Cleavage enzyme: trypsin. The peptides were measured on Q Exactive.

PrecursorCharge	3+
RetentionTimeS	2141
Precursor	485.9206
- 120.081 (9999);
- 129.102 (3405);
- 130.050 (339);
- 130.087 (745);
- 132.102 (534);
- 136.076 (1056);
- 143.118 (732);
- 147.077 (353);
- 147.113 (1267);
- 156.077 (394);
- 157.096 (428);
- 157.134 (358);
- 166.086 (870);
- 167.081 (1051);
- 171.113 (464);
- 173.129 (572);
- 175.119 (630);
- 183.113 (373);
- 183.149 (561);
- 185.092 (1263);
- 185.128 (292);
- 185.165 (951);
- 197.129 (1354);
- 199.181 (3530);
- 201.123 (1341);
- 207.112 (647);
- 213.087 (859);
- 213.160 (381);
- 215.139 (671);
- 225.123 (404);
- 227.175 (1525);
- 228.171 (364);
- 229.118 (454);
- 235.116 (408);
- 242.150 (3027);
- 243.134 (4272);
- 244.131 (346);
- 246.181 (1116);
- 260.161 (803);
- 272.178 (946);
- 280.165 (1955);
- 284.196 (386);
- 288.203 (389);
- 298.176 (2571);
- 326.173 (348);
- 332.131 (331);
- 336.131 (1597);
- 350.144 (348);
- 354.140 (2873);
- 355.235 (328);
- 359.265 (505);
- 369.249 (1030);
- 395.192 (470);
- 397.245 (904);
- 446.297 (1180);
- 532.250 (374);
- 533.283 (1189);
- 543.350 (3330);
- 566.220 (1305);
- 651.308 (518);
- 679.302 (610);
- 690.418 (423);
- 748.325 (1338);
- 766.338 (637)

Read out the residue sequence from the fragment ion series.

The precursor at m/z 485.9206 with charge 3+ has a neutral mass of 1454.740 Da.

y ladder from the C-terminus, baseline water + proton = 19.018:
y1 147.113: +128.095 = K
y2 246.181: +99.068 = V
y3 359.265: +113.084 = L/I
y4 446.297: +87.032 = S
y5 543.350: +97.053 = P
y6 690.418: +147.068 = F
Gap from the last y ion to MH+: 765.33 = an unread stretch

Reading from the N-terminal end, the b series starts at a proton (1.007):
b? 354.140: +353.133 = an unread stretch
b? 566.220: +212.080 = perhaps D + P (order unknown)
b? 679.302: +113.082 = L/I
b? 766.338: +87.036 = S

These singly charged ions give only part of the sequence: {353.133}{212.080}LSFPSLVK. Read L as L or I.

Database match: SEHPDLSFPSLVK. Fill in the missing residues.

353.133 = SEH (calculated 353.134)
212.080 = PD (calculated 212.080)
The peptide's calculated mass is 1454.741 Da.

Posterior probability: 99%
Interpreted peaks: immonium F at 120.08 | y(1)-H2O+ at 129.10 | y(1)-NH3+ at 130.09 | y(1)+ at 147.11 | y(4)-NH3++ at 215.14 | y(2)-H2O+ at 228.17 | y(2)+ at 246.18 | y(5)++ at 272.18 | int. PSL-H2O at 280.17 | int. PSL at 298.18 | int. PDL at 326.17 | b(3)-H2O+ at 336.13 | int. HPD at 350.14 | b(3)+ at 354.14 | y(3)+ at 359.27 | int. PSLV at 397.25 | y(4)+ at 446.30 | y(5)+ at 543.35 | b(5)+ at 566.22 | a(6)+ at 651.31 | b(6)+ at 679.30 | y(6)+ at 690.42 | b(7)-H2O+ at 748.33 | b(7)+ at 766.34